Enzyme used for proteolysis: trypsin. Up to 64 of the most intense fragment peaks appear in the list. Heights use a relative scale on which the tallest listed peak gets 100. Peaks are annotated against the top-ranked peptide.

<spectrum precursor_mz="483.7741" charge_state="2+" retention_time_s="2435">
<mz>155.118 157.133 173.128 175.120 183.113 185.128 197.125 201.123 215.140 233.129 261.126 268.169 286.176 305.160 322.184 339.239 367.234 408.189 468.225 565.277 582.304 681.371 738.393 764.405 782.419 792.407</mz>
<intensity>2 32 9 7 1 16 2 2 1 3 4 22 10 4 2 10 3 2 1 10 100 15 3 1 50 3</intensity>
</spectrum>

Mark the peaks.
175.120 y1 +R; 322.184 y2 +F; 582.304 y4 +PY; 681.371 y5 +V; 782.419 y6 +T; 185.128 b2 +AL; 286.176 b3 +T; 305.160 y2-NH3; 468.225 y3-NH3; 565.277 y4-NH3; 764.405 y6-H2O; 268.169 b3-H2O; 367.234 b4-H2O; 157.133 a2; 173.128 TV-CO internal; 183.113 TV-H2O internal; 201.123 TV internal; 215.140 LT internal; 233.129 PY-CO internal; 261.126 PY internal; 408.189 PYF internal

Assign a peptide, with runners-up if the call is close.
ALTVPYFR (99%)

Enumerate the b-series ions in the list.
b2 and b3.